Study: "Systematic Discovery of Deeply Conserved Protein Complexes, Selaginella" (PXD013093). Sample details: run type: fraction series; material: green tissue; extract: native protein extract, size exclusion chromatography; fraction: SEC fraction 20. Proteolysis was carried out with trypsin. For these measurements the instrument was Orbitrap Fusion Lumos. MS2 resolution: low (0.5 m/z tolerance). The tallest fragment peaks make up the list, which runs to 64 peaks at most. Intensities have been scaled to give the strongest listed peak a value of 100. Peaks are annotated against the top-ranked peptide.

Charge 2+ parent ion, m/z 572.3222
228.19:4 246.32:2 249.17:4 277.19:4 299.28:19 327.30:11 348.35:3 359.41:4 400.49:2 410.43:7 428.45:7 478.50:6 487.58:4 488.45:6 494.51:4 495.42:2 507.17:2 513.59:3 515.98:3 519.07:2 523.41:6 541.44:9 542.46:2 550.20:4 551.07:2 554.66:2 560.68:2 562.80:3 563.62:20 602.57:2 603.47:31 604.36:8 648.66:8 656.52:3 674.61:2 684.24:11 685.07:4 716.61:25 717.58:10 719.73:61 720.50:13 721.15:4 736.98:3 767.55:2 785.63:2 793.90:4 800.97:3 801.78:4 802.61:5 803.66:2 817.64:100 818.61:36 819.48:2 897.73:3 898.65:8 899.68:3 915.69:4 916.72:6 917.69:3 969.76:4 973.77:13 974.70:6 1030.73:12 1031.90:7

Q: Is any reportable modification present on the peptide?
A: Negative.

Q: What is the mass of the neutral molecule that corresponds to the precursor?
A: 1142.630 Da, obtained as 2 × (m/z − 1.00728).

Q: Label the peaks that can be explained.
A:
246.32 y2+
299.28 a4+
327.30 b4+
359.41 y3+
410.43 b5-H2O+
428.45 b5+
488.45 y4+
515.98 y10++
523.41 b6-H2O+
541.44 b6+
542.46 b6+ 13C
563.62 p-H2O++
603.47 y5+
604.36 y5+ 13C
656.52 b7+
716.61 y6+
717.58 y6+ 13C
767.55 b8-H2O+
785.63 b8+
817.64 y7+
818.61 y7+ 13C
916.72 y8+
917.69 y8+ 13C
969.76 b10+
973.77 y9+
974.70 y9+ 13C
1030.73 y10+
1031.90 y10+ 13C

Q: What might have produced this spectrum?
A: IGGVTLDELAR (confident, 99%)

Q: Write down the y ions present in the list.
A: y2, y3, y4, y5, y6, y7, y8, y9 and y10.

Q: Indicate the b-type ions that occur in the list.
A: b4, b5, b6, b7, b8 and b10.

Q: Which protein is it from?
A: glutamate synthase (ferredoxin) (SELMODRAFT_155359, D8SHF8), residues 740 to 750; the same sequence is also encoded elsewhere (other genes: 1).

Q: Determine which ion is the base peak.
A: m/z 817.64: y7+, the last 7 residues (TLDELAR), charge 1+.